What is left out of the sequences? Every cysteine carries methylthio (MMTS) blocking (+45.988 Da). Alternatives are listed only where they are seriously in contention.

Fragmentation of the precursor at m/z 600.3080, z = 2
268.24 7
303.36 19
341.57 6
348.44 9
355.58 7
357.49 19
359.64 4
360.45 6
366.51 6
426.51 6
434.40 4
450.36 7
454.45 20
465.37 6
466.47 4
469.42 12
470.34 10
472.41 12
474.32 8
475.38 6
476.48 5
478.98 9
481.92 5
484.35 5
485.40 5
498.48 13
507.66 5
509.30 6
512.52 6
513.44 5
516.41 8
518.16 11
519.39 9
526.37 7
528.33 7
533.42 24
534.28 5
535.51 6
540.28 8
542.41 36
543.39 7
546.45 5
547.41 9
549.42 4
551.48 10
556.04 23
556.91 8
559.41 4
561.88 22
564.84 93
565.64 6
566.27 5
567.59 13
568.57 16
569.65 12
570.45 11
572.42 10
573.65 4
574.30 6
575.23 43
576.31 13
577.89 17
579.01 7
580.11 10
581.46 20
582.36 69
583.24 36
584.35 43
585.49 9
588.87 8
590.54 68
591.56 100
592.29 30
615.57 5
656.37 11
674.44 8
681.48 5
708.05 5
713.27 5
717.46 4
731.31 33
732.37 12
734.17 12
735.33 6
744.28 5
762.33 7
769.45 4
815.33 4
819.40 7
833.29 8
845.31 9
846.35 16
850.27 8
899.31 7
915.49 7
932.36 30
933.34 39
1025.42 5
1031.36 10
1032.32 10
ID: APVSNGVTNGQR, probability 99%
Molecular formula: C48H82N18O18 | Mass error: -3.3 ppm | Share of listed intensity explained: 31% | Backbone bonds with an ion: 10 of 11 | Source protein: PDZ domain-containing protein (BEMITA_LOCUS6647, A0A9P0A9I9)
Annotated peaks: precursor-18^2+ 591.56, y11^2+ 564.84, y5 575.23, y7 731.31, y9 932.36, y2 303.36, y5 isotope 576.31, b5 469.42, y7 isotope 732.37, y6-18 656.37, y10 1031.36, y8 845.31, y10^2+ 516.41, y4 474.32, y6 674.44, b3 268.24, b11 1025.42, y7-18 713.27

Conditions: The sample material stems from Bemisia tabaci. The sample: material: whole adult insects; medium: cotton seedlings. The protease here was trypsin. These spectra were measured on LTQ Orbitrap Velos. Fragment masses are of low resolution, good to about 0.5 m/z.